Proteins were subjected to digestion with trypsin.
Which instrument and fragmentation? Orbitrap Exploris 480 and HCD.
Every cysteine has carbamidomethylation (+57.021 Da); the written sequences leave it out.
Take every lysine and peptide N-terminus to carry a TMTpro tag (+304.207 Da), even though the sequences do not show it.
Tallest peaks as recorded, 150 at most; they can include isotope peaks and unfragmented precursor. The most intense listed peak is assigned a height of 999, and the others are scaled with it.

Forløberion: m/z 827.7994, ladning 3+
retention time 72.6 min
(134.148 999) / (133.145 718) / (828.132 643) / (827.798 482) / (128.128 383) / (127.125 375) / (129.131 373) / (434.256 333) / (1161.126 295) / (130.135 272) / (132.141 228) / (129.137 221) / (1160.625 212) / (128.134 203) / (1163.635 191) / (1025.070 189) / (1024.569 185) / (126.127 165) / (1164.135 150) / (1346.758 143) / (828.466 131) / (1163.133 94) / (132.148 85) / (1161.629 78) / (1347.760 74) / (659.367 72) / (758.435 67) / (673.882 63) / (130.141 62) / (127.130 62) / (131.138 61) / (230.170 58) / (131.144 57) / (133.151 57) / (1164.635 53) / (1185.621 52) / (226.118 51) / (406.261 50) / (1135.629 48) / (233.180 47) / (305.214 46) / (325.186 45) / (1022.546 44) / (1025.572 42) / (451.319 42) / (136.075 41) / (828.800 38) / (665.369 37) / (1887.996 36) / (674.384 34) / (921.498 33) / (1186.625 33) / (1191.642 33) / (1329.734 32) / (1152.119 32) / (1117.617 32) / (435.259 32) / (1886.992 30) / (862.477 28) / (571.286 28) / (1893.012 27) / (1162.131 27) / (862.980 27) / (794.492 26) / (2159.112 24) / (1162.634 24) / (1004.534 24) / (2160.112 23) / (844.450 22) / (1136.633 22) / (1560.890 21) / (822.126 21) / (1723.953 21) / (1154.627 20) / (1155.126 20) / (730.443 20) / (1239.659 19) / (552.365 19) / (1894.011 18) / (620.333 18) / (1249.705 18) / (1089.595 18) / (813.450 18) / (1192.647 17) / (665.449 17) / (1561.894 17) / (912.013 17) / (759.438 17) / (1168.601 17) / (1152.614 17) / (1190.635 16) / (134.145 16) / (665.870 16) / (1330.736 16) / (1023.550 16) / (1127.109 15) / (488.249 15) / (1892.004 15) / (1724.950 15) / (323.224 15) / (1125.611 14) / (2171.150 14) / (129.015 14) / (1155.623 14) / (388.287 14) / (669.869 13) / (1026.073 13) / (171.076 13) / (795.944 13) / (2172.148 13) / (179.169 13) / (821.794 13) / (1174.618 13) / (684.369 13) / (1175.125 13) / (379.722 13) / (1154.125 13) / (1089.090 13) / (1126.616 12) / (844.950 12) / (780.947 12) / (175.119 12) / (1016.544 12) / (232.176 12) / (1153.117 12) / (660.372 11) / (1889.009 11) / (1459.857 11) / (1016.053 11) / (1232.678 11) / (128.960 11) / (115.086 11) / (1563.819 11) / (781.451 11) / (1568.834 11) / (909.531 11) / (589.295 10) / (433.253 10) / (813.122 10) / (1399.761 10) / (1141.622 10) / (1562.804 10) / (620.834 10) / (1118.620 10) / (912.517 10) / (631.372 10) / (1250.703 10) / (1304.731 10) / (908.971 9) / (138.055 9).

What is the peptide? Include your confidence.
EPQVYTLPPSRDELTK [99%]

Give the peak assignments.
reporter ion = 134.148 | reporter ion = 133.145 | prec(3+)+i = 828.132 | prec(3+) = 827.798 | reporter ion = 128.128 | reporter ion = 127.125 | reporter ion = 129.131 | b1 = 434.256 | reporter ion = 130.135 | reporter ion = 132.141 | reporter ion = 129.137 | reporter ion = 128.134 | y15(2+)+i = 1025.070 | y15(2+) = 1024.569 | reporter ion = 126.127 | y9 = 1346.758 | prec(3+)+2i = 828.466 | reporter ion = 132.148 | y9+i = 1347.760 | b3 = 659.367 | b4 = 758.435 | y9(2+) = 673.882 | reporter ion = 130.141 | reporter ion = 127.130 | reporter ion = 131.138 | reporter ion = 131.144 | reporter ion = 133.151 | internal PQ = 226.118 | a1 = 406.261 | b7 = 1135.629 | tag ion = 305.214 | internal PQV = 325.186 | b6 = 1022.546 | y15(2+)+2i = 1025.572 | y1 = 451.319 | Y immonium = 136.075 | prec(3+)+3i = 828.800 | y9-NH3(2+) = 665.369 | y9(2+)+i = 674.384 | b5 = 921.498 | b9 = 1329.734 | b7-H2O = 1117.617 | b1+i = 435.259 | y12(2+) = 862.477 | y12(2+)+i = 862.980 | y4 = 794.492 | b6-H2O = 1004.534 | b12(2+) = 844.450 | b7+i = 1136.633 | y11 = 1560.890 | prec-NH3(3+) = 822.126 | y12 = 1723.953 | a4 = 730.443 | y2 = 552.365 | y8 = 1249.705 | y3 = 665.449 | y11+i = 1561.894 | y13(2+) = 912.013 | b4+i = 759.438 | reporter ion = 134.145 | y9-NH3(2+)+i = 665.870 | b9+i = 1330.736 | b6+i = 1023.550 | internal PQVY = 488.249 | y12+i = 1724.950 | y15(2+)+3i = 1026.073 | prec-H2O(3+) = 821.794 | b12(2+)+i = 844.950 | y11(2+) = 780.947 | b3+i = 660.372 | b8 = 1232.678 | y11(2+)+i = 781.451 | internal PQVYT = 589.295 | b7-H2O+i = 1118.620 | y13(2+)+i = 912.517 | a3 = 631.372 | y8+i = 1250.703 | b13(2+) = 908.971

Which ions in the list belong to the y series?
y1, y2, y3, y4, y8, y9, y11, y12, y13 and y15.

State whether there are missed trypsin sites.
The count is 1, after R11.

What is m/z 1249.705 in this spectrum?
Peak at m/z 1249.705, assigned y8: the last 8 residues (PSRDELTK), charge 1+.